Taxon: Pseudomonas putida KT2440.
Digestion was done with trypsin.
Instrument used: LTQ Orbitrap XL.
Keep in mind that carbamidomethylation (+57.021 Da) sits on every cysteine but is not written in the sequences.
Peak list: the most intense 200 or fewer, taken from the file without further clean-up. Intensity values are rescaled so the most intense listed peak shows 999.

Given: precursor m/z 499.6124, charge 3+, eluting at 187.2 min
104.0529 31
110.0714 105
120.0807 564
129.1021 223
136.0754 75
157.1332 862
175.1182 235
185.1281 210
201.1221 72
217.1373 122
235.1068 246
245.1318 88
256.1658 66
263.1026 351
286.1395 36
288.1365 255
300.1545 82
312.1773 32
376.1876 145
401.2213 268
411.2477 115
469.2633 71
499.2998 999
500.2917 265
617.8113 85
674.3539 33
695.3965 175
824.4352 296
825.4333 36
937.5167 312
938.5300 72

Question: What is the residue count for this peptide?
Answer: The peptide is 13 residues long.

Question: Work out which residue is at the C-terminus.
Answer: R (arginine).

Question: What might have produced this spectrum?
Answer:
1) ALDFLLENGLVHR (secure)

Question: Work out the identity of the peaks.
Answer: 110.0714 imm. H; 120.0807 imm. F; 157.1332 a2; 175.1182 y1; 185.1281 b2; 235.1068 int DF-CO; 263.1026 int DF; 300.1545 b3; 312.1773 y2; 376.1876 int LDF; 411.2477 y3; 469.2633 y8++; 695.3965 y6; 824.4352 y7; 825.4333 y7 13C; 937.5167 y8

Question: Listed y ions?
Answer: y1, y2, y3, y6, y7 and y8.